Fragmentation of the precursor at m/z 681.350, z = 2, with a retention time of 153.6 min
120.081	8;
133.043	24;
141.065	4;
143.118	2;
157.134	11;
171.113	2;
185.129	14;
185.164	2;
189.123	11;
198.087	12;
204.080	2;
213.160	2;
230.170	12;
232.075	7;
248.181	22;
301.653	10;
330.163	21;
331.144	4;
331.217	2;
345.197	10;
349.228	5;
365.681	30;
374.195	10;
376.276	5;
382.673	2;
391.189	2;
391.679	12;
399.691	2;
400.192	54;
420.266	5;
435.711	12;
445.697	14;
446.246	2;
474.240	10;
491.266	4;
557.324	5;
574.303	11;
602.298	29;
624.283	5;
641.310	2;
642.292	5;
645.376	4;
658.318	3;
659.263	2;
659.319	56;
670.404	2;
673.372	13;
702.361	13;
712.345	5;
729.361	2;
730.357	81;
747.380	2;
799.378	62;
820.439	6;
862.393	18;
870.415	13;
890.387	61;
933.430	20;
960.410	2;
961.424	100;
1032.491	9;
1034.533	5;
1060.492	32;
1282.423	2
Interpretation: [TMT6plex]-DEQGAC[Carbamidomethyl]AVLAV [0.99]
PTMs: a TMT 6/10/11-plex tag on the N-terminus and carbamidomethylation on C6
Calculated mass: 1360.6860 Da
Share of listed intensity explained: 60%
Bond coverage: 9 of 10
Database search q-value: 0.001
Species: Homo sapiens
Precursor neutral mass: 1360.685 Da
Specificity: one end was not made by the enzyme
Identified fragments: 961.424 -> b(7) | 730.357 -> b(5) | 890.387 -> b(6) | 659.319 -> b(4) | 1060.492 -> b(8) | 602.298 -> b(3) | 133.043 -> C(cam) immonium | 933.430 -> a(7) | 862.393 -> a(6) | 185.129 -> LA internal | 702.361 -> a(5) | 230.170 -> intact tag | 157.134 -> LA-CO internal | 574.303 -> a(3) | 189.123 -> y(2) | 345.197 -> b(1) | 474.240 -> b(2) | 1032.491 -> a(8) | 232.075 -> AC[Carbamidomethyl] internal | 712.345 -> b(5)-H2O | 642.292 -> b(4)-NH3 | 331.144 -> C[Carbamidomethyl]AV internal | 641.310 -> b(4)-H2O | 204.080 -> AC[Carbamidomethyl]-CO internal | 446.246 -> a(2) | 185.164 -> VL-CO internal | 171.113 -> y(2)-H2O | 213.160 -> VL internal

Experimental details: Biological source: Homo sapiens. The sample: material: lung tissue; clinical group: never-smoker lung adenocarcinoma without EGFR or ALK alteration; extract: tryptic peptides, high-pH reversed-phase fraction, global proteome; fraction: 12. The sample was digested using trypsin. Acquired on Q Exactive with HCD.